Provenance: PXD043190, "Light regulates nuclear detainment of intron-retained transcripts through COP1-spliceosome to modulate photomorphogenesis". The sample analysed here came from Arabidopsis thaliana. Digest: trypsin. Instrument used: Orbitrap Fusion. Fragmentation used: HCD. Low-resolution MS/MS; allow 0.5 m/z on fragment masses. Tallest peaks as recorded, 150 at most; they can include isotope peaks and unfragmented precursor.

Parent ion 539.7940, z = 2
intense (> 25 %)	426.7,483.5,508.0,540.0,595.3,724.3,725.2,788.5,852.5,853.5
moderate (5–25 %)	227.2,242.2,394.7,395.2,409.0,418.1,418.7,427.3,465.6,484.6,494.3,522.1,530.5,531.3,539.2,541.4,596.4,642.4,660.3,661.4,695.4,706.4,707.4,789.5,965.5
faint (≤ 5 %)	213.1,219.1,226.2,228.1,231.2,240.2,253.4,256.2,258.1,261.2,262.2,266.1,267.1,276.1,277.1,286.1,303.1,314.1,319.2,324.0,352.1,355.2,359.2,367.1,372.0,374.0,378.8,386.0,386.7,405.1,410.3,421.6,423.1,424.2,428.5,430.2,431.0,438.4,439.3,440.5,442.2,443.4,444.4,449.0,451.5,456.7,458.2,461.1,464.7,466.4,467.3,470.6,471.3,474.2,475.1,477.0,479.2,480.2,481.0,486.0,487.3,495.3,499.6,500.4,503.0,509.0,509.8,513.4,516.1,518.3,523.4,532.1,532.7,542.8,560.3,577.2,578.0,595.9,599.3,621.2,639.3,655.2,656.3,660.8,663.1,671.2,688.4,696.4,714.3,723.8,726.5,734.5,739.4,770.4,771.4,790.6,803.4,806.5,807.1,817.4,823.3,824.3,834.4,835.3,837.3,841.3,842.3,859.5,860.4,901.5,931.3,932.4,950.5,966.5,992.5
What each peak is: 276.1: y2 +EK | 423.1: y3 +M(+15.99) | 494.3: y4 +A | 595.3: y5 +T | 724.3: y6 +E | 852.5: y7 +K | 426.7: y7^2 | 965.5: y8 +L | 483.5: y8^2 | 227.2: b2 +LL | 355.2: b3 +K | 803.4: b7 | 932.4: b8 +E | 258.1: y2-H2O | 577.2: y5-H2O | 706.4: y6-H2O | 834.4: y7-H2O | 639.3: b6-NH3 | 424.2: y3 M+1 | 495.3: y4 M+1 | 725.2: y6 M+1 | 835.3: y7-H2O M+1 | 853.5: y7 M+1 | 966.5: y8 M+1
Call: LLKETAM(+15.99)EK (prob. 99%)
Mods: oxidation on M7 | Error: -0.5 ppm | Intensity explained: 37% | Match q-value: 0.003 | Precursor neutral mass: 1077.573 Da | Order not shown by the fragments: none